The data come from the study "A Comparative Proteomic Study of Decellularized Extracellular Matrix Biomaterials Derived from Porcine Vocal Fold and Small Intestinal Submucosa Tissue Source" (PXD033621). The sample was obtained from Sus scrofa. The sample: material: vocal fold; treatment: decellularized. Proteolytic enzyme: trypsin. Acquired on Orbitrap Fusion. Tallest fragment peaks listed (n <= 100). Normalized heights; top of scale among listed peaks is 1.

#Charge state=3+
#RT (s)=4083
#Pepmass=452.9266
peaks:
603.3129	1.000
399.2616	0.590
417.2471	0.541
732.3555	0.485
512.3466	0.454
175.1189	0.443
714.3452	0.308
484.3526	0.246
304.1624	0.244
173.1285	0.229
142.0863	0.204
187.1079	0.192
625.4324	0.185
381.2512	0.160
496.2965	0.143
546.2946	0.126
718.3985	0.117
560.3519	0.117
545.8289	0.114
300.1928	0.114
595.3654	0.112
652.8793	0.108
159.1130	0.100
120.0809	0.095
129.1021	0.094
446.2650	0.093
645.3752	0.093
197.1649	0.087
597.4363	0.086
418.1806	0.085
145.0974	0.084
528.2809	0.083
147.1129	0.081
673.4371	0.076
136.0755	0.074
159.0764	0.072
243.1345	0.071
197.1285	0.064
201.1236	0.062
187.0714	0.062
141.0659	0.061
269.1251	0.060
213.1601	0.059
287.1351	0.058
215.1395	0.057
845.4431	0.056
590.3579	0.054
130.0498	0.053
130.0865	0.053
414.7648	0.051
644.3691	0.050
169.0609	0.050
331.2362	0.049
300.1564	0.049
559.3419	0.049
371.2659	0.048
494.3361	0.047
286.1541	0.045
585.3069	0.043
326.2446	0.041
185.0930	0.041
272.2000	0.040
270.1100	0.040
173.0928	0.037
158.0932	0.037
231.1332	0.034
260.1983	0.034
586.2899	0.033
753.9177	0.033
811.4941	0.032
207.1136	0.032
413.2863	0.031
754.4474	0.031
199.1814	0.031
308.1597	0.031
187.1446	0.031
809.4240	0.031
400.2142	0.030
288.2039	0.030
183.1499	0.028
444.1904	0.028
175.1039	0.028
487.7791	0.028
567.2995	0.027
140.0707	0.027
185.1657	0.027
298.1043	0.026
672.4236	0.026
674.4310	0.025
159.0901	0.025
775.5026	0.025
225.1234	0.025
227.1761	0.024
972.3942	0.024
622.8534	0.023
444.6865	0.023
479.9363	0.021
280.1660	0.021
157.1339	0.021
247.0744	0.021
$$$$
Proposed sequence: K[Carboxymethyl]LVILEGELER
Assignment confidence: 75%
Neutral mass: 1355.758 Da
Fragment ions:
y1: 175.1189
y2: 304.1624
y3: 417.2471
y4: 546.2946
y5: 603.3129
y6: 732.3555
y7: 845.4431
b2: 300.1928
b3: 399.2616
b4: 512.3466
b5: 625.4324
b7: 811.4941
y1-NH3: 158.0932
y2-H2O: 286.1541
y2-NH3: 287.1351
y4-H2O: 528.2809
y5-H2O: 585.3069
y5-NH3: 586.2899
y6-H2O: 714.3452
b2-NH3++: 142.0863
b3-H2O: 381.2512
b4-H2O: 494.3361
a1: 159.1130
a2: 272.2000
a3: 371.2659
a4: 484.3526
a5: 597.4363
internal EG-CO: 159.0764
internal EG-H2O: 169.0609
internal LV-CO: 185.1657
internal EG: 187.0714
internal IL-CO: 199.1814
internal LV: 213.1601
internal LE-CO: 215.1395
internal LE-H2O: 225.1234
internal IL: 227.1761
internal LE: 243.1345
internal LEG: 300.1564
internal LVI: 326.2446